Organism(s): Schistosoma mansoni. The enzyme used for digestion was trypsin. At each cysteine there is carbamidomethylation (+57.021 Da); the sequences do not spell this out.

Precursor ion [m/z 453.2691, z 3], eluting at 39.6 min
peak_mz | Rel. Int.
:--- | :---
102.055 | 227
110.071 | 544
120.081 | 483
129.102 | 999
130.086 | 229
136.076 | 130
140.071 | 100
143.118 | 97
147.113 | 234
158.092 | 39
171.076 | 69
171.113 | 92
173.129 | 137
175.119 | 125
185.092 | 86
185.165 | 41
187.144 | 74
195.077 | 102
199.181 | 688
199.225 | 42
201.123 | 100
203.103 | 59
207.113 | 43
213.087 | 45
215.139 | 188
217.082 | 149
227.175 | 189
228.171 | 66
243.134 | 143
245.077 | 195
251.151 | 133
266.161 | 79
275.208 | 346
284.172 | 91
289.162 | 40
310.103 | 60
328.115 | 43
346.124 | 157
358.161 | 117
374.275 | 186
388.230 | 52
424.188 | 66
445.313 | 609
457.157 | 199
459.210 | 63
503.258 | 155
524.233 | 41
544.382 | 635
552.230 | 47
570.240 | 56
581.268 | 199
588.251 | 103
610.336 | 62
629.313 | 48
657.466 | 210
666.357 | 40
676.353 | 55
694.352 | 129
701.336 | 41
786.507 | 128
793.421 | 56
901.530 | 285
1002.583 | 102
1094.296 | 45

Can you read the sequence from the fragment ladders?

Converting the precursor at m/z 453.2691 (3+) to neutral mass gives 1356.785 Da.

y series, read from the C-terminus, starting from water plus a proton (19.018):
y1 147.113: +128.095 = K
y2 275.208: +128.095 = K
y3 374.275: +99.067 = V
y4 445.313: +71.038 = A
y5 544.382: +99.069 = V
y6 657.466: +113.084 = L/I
y7 786.507: +129.041 = E
y8 901.530: +115.023 = D
y9 1002.583: +101.053 = T
Gap between the last y ion and the whole peptide (MH+): 355.21 = residues not identified by this step

b ladder, read from the N-terminal end, beginning with a proton (1.007):
b2 227.175: +226.168 = tentatively L/I + L/I
b? 701.336: +474.161 = residues not identified by this step

Joining the ladders at b 227.175 and y 1002.583: 129.04 = E

Partial sequence: [226.168]ETDELVAVKK. L = Leu or Ile.

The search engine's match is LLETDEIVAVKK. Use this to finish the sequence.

- LL: calculated 226.168, observed 226.168
Total: 1356.786 Da calculated, 1356.785 Da from the precursor.

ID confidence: confident
Fragment ions: {"Imm-E": 102.055, "y1-H2O": 129.102, "y1-NH3": 130.086, "y1": 147.113, "a2": 199.181, "b2": 227.175, "y2": 275.208, "int. ETD-H2O": 328.115, "int. ETD": 346.124, "int. DEI": 358.161, "y3": 374.275, "y4": 445.313, "int. LETD": 459.210, "y5": 544.382, "y6": 657.466, "b6": 701.336, "y7": 786.507, "y8": 901.530, "y9": 1002.583}